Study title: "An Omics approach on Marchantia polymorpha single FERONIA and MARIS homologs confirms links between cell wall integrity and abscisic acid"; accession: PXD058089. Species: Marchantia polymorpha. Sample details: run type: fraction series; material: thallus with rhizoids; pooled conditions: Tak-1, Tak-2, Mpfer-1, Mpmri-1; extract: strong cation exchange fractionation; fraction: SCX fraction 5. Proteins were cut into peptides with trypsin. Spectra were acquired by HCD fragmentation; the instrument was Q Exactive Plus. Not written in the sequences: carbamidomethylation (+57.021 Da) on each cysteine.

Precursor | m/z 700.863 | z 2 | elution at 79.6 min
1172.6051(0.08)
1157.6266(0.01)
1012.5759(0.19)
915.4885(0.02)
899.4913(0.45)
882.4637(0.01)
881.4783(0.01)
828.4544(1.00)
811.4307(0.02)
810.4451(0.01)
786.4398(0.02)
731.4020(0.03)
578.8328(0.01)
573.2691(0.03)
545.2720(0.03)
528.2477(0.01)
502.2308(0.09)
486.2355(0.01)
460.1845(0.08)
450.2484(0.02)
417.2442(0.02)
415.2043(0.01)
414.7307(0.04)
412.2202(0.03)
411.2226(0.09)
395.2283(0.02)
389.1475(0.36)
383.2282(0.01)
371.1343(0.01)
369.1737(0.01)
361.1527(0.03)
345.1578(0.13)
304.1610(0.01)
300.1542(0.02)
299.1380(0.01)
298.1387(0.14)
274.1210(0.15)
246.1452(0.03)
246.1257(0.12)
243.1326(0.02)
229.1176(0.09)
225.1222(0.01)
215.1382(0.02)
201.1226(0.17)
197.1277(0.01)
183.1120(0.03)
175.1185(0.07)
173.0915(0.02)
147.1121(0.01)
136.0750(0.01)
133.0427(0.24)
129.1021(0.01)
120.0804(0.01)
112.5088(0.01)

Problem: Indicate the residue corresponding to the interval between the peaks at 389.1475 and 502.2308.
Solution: The gap comes to 113.0833. The residue that fits is leucine or isoleucine (L/I), residue mass 113.0841.

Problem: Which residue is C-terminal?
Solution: R = arginine.

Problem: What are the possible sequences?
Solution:
- DICLAPSNIIER - 99%

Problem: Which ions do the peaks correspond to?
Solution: 175.1185 [y1 +R], 304.1610 [y2 +E], 417.2442 [y3 +I], 731.4020 [y6 +SNI], 828.4544 [y7 +P], 414.7307 [y7^2+], 899.4913 [y8 +A], 450.2484 [y8^2+], 1012.5759 [y9 +L], 1172.6051 [y10 +C], 229.1176 [b2 +DI], 389.1475 [b3 +C], 502.2308 [b4 +L], 573.2691 [b5 +A], 810.4451 [y7-H2O], 811.4307 [y7-NH3], 881.4783 [y8-H2O], 882.4637 [y8-NH3], 371.1343 [b3-H2O], 201.1226 [a2], 361.1527 [a3], 545.2720 [a5], 215.1382 [int(IE-CO)], 225.1222 [int(IE-H2O)], 243.1326 [int(IE)], 246.1257 [int(IC-CO)], 274.1210 [int(IC)], 345.1578 [int(CLA)], 412.2202 [int(PSNI)], 133.0427 [Imm-C(cam)]

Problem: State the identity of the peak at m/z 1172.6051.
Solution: The peak at m/z 1172.6051 comes from y10, that is, the last 10 residues (CLAPSNIIER), charge 1+.

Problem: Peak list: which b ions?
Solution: b2, b3, b4 and b5.

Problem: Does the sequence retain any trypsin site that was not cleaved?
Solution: No site was missed.

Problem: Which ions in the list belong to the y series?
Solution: y1, y2, y3, y6, y7, y8, y9 and y10.